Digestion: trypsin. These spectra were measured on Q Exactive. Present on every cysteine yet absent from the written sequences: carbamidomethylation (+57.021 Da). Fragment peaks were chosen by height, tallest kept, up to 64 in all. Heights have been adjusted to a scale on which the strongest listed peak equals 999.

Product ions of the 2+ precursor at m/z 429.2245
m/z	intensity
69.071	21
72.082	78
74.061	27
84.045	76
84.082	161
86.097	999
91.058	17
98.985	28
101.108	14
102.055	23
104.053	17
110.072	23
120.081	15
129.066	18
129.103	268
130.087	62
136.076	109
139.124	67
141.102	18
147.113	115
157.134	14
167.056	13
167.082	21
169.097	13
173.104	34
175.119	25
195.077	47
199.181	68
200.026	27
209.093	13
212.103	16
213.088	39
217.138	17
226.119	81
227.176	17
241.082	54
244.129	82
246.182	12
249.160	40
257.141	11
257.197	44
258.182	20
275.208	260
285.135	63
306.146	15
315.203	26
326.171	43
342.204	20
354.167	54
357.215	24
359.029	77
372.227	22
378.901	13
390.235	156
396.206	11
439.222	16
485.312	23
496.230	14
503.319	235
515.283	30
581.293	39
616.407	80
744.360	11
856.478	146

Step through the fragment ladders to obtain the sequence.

In neutral form, the 2+ precursor at m/z 429.2245 has a mass of 856.434 Da.

From the C-terminus, the y series, with water plus one proton (19.018) as its origin:
y1 147.113: +128.095 = K
y3 439.222: +292.109 = a gap that could be E + Y
y5 581.293: +142.071 = perhaps A + A
y6 744.360: +163.067 = Y
Going from the last y ion to the whole peptide (MH+): 113.08 = L/I

The steps fix LY(142.071 Da)(292.109 Da)K, where a mass stands for residues that they leave open. Any L could be I.

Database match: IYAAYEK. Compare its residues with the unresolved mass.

The gap of 142.071 is AA, calculated 142.074.
The gap of 292.109 is YE, calculated 292.106.
Whole peptide: calculated 856.433 Da, measured 856.434.

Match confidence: 95%
Ion assignments:
ion	m/z
y1 +K	147.113
y3 +YE	439.222
y5 +AA	581.293
y6 +Y	744.360
y1-H2O	129.103
y1-NH3	130.087
a2	249.160
internal YAA	306.146
imm(E-H2O)	84.045
imm(K-NH3)	84.082
imm(L/I)	86.097
imm(K)	101.108
imm(E)	102.055
imm(Y)	136.076